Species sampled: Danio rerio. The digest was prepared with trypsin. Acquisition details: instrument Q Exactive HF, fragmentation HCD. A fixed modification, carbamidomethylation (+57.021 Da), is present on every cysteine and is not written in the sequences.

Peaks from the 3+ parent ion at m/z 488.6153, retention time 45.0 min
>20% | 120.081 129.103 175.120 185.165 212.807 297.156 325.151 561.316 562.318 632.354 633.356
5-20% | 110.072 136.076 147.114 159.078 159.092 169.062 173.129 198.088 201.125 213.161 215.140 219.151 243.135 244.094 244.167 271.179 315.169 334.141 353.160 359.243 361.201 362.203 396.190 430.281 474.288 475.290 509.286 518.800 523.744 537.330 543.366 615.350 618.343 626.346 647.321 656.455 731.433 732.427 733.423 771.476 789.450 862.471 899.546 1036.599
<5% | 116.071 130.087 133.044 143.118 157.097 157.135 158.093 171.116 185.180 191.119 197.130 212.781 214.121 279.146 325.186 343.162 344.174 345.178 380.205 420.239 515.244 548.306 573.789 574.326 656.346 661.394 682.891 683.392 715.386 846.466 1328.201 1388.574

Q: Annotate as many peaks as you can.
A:
175.120	y1
359.243	y3
430.281	y4
543.366	y5
656.455	y6
771.476	y7
899.546	y8
1036.599	y9
518.800	y9²⁺
626.346	y11²⁺
682.891	y12²⁺
213.161	b2
158.093	y1-NH3
271.179	y2-NH3
574.326	y10-NH3²⁺
396.190	b7-NH3²⁺
185.165	a2
732.427	p²⁺
353.160	internal SQH
110.072	imm. H
683.392	y12²⁺ isotope

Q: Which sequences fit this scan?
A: {"VISQHQDLLAAIR": "99%"}

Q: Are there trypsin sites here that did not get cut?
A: No missed sites.